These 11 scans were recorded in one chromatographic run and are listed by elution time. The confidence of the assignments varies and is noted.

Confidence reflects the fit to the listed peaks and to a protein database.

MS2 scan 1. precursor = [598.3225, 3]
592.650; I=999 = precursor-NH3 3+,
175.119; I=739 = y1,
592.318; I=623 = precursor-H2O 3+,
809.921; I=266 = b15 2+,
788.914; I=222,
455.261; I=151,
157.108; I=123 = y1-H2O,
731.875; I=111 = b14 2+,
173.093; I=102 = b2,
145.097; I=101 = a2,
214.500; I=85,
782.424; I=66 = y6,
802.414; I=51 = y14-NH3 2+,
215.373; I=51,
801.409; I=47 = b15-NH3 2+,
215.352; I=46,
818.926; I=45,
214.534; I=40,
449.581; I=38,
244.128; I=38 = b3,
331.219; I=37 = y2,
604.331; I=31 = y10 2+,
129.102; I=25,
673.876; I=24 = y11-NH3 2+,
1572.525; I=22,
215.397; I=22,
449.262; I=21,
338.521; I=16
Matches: {"TAAADRTPARPQPERR": "fairly confident, 90%"}
Monoisotopic mass: 1791.9452 Da | Error: +0.2 ppm | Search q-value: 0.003 | Protein: H1.10 linker histone (H1f10, A0A991ENW0) | Organism: Mus musculus

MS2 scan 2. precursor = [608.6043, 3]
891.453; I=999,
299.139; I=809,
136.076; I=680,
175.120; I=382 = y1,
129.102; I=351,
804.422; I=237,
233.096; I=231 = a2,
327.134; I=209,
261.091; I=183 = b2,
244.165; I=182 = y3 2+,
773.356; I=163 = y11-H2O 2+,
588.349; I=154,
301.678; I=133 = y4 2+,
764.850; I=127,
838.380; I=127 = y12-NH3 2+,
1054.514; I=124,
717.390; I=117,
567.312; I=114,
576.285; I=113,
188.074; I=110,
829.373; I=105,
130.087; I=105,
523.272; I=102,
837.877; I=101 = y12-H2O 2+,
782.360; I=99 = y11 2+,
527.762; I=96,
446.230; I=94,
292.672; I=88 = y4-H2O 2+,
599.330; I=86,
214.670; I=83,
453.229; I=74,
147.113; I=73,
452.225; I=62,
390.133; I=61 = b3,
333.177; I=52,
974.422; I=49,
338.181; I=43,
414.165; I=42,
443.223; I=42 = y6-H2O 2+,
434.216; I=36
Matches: {"MEEEQHHWDDRRR": "confident, 99%"}
Monoisotopic mass: 1822.7918 Da | Error: -0.4 ppm | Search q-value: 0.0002 | Protein: Zinc finger RNA-binding protein (Zfr, O88532) | Organism: Mus musculus

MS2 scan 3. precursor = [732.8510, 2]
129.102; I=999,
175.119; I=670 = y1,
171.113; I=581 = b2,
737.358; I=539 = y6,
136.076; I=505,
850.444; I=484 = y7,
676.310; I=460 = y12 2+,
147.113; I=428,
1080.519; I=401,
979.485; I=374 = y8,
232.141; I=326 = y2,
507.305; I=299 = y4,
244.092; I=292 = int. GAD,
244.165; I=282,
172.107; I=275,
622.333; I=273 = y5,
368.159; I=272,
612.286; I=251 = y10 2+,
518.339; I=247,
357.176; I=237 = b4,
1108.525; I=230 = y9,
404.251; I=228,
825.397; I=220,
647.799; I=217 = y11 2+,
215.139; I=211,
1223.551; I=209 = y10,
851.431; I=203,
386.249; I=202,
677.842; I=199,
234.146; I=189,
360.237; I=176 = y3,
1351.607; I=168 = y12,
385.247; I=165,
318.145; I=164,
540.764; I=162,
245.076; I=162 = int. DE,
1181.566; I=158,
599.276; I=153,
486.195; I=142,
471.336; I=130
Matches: {"IGADEEIDDFKGR": "confident, 99%"}
Monoisotopic mass: 1463.6892 Da | Error: -1.2 ppm | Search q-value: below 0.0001 | Protein: Peptidyl-prolyl cis-trans isomerase-like 4 (Ppil4, Q9CXG3) | Organism: Mus musculus

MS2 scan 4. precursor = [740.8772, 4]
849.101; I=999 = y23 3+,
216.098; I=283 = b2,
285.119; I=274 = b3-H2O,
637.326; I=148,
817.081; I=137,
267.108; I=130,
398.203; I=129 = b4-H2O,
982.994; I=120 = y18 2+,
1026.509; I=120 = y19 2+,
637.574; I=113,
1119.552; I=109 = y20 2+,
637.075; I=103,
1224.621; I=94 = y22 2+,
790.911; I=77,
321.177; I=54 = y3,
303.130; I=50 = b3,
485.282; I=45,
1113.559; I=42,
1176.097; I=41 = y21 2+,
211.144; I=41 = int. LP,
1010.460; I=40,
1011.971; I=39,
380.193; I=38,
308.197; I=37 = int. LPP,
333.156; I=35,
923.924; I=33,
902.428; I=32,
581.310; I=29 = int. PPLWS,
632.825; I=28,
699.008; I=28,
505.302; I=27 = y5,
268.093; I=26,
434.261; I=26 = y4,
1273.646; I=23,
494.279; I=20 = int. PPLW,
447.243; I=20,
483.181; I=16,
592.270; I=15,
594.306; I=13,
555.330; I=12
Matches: {"NTSLPPLWSPEAERSHSLSQHTAISSK": "fairly confident, 90%"}
Monoisotopic mass: 2959.4788 Da | Error: +0.3 ppm | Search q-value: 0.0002 | Protein: Nuclear pore complex protein Nup153 (Nup153, E9Q3G8) | Organism: Mus musculus

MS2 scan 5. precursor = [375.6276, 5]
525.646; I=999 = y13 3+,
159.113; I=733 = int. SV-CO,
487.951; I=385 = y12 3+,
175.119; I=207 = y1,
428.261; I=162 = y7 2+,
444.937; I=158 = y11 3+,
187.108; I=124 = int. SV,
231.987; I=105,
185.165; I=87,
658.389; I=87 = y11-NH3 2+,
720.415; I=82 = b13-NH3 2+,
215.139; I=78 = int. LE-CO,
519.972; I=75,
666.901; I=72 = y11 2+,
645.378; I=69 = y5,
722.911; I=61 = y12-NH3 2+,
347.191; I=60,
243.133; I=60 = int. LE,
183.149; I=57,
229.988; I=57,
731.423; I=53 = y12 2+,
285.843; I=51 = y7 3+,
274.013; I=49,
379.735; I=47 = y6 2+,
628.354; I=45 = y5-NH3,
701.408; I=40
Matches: {"ISVLEALRHPIQVSRR": "fairly confident, 90%"}
Monoisotopic mass: 1873.1010 Da | Error: +0.3 ppm | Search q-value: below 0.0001 | Protein: ATPase family AAA domain-containing protein 3A (Atad3a, Q925I1) | Organism: Mus musculus

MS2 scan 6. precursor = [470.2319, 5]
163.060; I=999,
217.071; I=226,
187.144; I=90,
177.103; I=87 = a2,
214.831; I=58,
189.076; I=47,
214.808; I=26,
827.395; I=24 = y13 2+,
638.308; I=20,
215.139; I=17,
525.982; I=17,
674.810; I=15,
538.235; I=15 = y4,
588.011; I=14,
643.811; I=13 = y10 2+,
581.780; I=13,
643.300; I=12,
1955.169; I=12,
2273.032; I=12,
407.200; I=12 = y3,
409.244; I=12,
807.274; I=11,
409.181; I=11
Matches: {"GFTLFQTHENREHLVMMEK": "tentative, 60%"}

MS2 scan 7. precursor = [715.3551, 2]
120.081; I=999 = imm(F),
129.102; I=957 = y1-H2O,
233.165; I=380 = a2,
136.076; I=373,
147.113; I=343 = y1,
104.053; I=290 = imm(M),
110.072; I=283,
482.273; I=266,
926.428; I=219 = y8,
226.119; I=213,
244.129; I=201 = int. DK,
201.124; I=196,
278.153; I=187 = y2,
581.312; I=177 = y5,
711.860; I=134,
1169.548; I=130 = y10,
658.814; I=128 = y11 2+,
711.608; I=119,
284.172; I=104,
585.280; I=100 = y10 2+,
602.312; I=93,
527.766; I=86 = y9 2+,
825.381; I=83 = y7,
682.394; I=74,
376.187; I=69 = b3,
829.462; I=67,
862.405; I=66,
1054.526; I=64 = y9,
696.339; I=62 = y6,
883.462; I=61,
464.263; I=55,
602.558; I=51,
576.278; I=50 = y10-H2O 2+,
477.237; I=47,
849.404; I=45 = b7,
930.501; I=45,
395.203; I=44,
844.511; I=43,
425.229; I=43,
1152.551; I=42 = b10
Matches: {"LFDKTEDVGFMK": "confident, 99%"}
Monoisotopic mass: 1428.6959 Da | Error: -0.2 ppm | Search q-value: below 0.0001 | Protein: E3 ubiquitin-protein ligase TRIM8 (Trim8, Q99PJ2) | Organism: Mus musculus

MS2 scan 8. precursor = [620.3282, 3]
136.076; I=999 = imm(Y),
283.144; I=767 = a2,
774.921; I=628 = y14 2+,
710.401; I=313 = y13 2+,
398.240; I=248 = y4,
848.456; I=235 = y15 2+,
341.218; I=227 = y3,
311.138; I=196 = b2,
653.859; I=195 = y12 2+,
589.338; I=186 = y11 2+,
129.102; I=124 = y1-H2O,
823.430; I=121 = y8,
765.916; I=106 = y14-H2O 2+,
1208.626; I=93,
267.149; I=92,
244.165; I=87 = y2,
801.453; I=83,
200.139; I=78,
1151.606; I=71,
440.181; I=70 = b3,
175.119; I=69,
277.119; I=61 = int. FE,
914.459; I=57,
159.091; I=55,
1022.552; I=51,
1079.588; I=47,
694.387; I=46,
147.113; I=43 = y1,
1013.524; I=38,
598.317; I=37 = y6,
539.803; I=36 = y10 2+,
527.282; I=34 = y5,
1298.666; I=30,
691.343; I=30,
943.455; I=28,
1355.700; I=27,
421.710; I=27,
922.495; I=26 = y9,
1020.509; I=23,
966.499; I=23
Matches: {"YFELEVRVPQAEGPPK": "confident, 99%"}
Monoisotopic mass: 1857.9625 Da | Error: +0.1 ppm | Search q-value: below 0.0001 | Protein: Protein scribble homolog (Scrib, Q80U72) | Organism: Mus musculus

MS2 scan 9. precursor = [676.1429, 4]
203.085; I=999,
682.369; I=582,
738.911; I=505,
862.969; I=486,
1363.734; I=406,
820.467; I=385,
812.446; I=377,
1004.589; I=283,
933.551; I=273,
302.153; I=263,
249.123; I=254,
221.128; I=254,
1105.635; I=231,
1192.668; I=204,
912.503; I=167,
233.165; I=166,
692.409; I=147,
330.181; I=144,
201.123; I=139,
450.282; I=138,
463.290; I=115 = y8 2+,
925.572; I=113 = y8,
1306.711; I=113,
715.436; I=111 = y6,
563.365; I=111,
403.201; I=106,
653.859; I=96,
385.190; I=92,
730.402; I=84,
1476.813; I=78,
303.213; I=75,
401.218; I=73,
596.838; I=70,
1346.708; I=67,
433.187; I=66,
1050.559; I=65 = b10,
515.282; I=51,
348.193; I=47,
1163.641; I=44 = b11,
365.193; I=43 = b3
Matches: {"VQHITDATLAIVKGETVPLDVLQIK": "fairly confident, 90%"}
Monoisotopic mass: 2700.5426 Da | Error: -0.0 ppm | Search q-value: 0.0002 | Protein: Acylglycerol kinase, mitochondrial (Agk, Q9ESW4) | Organism: Mus musculus
Probably co-isolated: MAVTFIGNSTAIQELFKR (3+), giving b2 203.085, b3 302.153, y2 303.213, b4 403.201, y3 450.282, y4 563.365, y5 692.409, y6 820.467, y7 933.551, y8 1004.589, y9 1105.635, y10 1192.668, y11 1306.711, y12 1363.734, y13 1476.813

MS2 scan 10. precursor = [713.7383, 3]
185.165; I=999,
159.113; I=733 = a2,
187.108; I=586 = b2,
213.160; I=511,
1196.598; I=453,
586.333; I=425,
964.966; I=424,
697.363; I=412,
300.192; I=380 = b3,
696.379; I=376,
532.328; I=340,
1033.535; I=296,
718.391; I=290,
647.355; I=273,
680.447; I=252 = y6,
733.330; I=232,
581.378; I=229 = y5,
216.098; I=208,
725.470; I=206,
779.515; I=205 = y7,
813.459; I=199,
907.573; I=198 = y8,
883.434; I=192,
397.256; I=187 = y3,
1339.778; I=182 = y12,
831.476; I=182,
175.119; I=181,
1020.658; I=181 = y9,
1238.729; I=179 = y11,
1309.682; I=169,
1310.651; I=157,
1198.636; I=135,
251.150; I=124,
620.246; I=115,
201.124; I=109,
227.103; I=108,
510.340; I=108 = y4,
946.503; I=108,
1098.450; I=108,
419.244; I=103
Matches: {"SVIVSQWTSMLQVVALHLK": "confident, 99%"}
Monoisotopic mass: 2138.1922 Da | Error: +0.4 ppm | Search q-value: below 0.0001 | Protein: Transcription termination factor 2 (Ttf2, Q5NC05) | Organism: Mus musculus

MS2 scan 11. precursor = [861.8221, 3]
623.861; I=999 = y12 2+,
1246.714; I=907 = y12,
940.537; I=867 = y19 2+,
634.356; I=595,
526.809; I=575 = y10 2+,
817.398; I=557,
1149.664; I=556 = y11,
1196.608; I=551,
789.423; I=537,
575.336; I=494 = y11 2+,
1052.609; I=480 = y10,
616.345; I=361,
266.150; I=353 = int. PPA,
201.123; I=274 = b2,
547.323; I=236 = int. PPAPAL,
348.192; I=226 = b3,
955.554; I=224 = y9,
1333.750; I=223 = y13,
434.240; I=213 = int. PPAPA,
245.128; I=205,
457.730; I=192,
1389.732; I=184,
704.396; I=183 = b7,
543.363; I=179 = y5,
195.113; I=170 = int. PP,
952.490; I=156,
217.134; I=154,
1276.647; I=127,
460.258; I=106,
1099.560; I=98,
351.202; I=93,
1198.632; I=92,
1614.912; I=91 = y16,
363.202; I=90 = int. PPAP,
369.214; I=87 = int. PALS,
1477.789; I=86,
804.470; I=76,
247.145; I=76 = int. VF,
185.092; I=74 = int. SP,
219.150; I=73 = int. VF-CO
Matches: {"TVFVSGLPPAPALSPPPPSLDLAALR": "fairly confident, 90%"}
Monoisotopic mass: 2582.4472 Da | Error: -1.1 ppm | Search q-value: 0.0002 | Protein: Large ribosomal subunit protein mL65 (Mrps30, Q9D0G0) | Organism: Mus musculus

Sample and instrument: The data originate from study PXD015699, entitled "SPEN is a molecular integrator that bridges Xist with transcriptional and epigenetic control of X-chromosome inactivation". Derived from Mus musculus. Proteins were proteolysed with trypsin. Instrument = Q Exactive HF-X; fragmentation = HCD.